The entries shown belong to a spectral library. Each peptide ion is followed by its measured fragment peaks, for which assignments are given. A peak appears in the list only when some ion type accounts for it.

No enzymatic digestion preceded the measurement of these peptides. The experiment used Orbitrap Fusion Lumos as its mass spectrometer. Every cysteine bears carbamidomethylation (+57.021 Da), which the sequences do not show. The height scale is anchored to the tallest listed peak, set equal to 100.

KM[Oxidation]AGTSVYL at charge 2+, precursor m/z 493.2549
(132.102 18) y1; (136.075 100) immonium Y; (276.137 2) b2; (295.164 39) y2; (377.148 1) int M[Oxidation]AGT; (487.232 2) b5-H2O; (505.243 4) b5; (528.276 3) b6-CH4SO; (574.263 14) b6-H2O; (592.273 19) b6
(627.344 27) b7-CH4SO; (663.348 12) a7; (673.332 24) b7-H2O; (691.342 87) b7; (790.407 11) b8-CH4SO; (826.412 5) a8; (836.395 5) b8-H2O; (854.406 21) b8
Estimated probability: 99%

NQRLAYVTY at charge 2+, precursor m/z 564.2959
(136.075 26) immonium Y; (173.128 2) int VT-CO; (182.081 34) y1; (201.123 6) int VT; (265.117 7) y2-H2O; (283.128 46) y2; (364.185 4) y3-H2O; (399.208 3) b3; (512.292 3) b4; (555.335 4) a5
(566.301 3) b5-NH3; (583.329 28) b5; (718.398 20) a6; (729.366 5) b6-NH3; (746.392 94) b6; (817.466 64) a7; (828.432 5) b7-NH3; (845.460 100) b7; (885.478 4) y7; (918.514 10) a8
(928.499 12) b8-H2O; (929.482 2) b8-NH3; (946.510 41) b8
Estimated probability: 99%

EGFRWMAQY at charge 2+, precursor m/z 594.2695
(101.071 9) immonium Q; (120.080 10) immonium F; (136.075 27) immonium Y; (159.091 4) immonium W; (182.081 30) y1; (200.102 12) int AQ; (292.128 23) y2-H2O; (293.112 31) y2-NH3; (310.138 6) y2; (364.148 8) y3-NH3
(472.231 7) b4-H2O; (490.238 10) b4; (658.306 14) b5-H2O; (676.318 10) b5; (779.362 19) a6; (789.347 50) b6-H2O; (807.358 52) b6; (850.399 40) a7; (854.395 4) y6; (860.385 32) b7-H2O
(878.395 100) b7; (978.457 17) a8; (988.441 8) b8-H2O; (1006.452 60) b8; (1058.474 4) y8
Estimated probability: 99%

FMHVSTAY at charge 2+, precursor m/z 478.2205
(110.071 14) immonium H; (120.081 9) immonium F; (136.075 62) immonium Y; (182.081 100) y1; (209.139 6) int HV-CO; (237.134 13) int HV; (253.117 13) y2; (269.106 6) int MH; (368.174 5) int MHV; (398.164 4) b3-H2O
(416.174 62) b3; (487.248 8) a4; (515.242 28) b4; (584.263 8) b5-H2O; (602.275 11) b5; (685.311 30) b6-H2O; (703.322 13) b6; (746.363 8) a7; (756.348 22) b7-H2O; (774.358 11) b7
Estimated probability: 98%

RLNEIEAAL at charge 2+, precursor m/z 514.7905
(102.055 3) immonium E; (115.086 2) int AA-CO; (132.102 17) y1; (143.081 3) int AA; (201.087 2) int EA; (203.139 14) y2; (243.133 1) int EI; (274.175 1) y3; (384.234 1) b3; (598.365 5) a5
(626.360 29) b5; (727.408 7) a6; (737.392 1) b6-H2O; (738.377 3) b6-NH3; (755.403 100) b6; (798.445 19) a7; (808.430 1) b7-H2O; (809.418 3) b7-NH3; (826.440 94) b7; (869.482 25) a8
(879.467 1) b8-H2O; (880.457 1) b8-NH3; (897.477 59) b8
Estimated probability: 99%